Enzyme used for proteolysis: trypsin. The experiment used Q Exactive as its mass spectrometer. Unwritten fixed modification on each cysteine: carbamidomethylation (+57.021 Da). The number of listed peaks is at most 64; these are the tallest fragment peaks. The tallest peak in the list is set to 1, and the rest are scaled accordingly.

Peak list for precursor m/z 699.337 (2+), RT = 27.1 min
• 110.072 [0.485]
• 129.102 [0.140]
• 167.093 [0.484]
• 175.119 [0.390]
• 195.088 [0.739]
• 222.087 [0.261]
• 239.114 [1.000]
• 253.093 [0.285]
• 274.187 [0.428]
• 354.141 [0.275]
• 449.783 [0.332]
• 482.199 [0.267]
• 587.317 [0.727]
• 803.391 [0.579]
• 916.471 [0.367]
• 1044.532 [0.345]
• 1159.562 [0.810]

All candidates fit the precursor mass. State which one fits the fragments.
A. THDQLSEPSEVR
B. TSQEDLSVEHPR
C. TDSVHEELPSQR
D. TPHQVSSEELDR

The answer is THDQLSEPSEVR, option A. How many b and y ions match? 10 for A, 1 for B, 1 for C and 1 for D.

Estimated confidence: 99%
Ions assigned: b(2) at 239.114, y(10) at 1159.562, y(5) at 587.317, y(7) at 803.391, imm(H) at 110.072, y(2) at 274.187, y(1) at 175.119, y(8) at 916.471, y(9) at 1044.532, int. HD at 253.093, b(3) at 354.141, b(4) at 482.199